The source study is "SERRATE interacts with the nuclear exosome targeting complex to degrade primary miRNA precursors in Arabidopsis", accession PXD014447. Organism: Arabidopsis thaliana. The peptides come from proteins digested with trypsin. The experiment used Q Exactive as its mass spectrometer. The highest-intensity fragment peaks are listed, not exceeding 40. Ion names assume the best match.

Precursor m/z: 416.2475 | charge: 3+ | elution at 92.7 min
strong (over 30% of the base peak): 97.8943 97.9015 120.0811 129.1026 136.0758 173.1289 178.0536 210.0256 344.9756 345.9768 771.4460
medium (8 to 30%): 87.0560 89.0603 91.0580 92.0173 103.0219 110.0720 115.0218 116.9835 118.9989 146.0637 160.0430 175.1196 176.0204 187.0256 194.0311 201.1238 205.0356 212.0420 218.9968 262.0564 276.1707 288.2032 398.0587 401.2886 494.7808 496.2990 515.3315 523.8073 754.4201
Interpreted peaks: 175.1196 y1 +R, 288.2032 y2 +L, 401.2886 y3 +I, 515.3315 y4 +N, 771.4460 y8, 523.8073 y10^2 +FK, 201.1238 b2 +SL, 754.4201 y8-NH3, 173.1289 a2, 87.0560 imm. N, 120.0811 imm. F
Rank 1: SLFKGAGANILR (confidence 99%)
Modified residues: none | Elemental formula: C56H95N17O15 | Matched intensity: 29% | Bond coverage: 6 of 11 | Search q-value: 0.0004 | Residues whose order the peaks leave open: S1-L2, F3-K4, G5-A8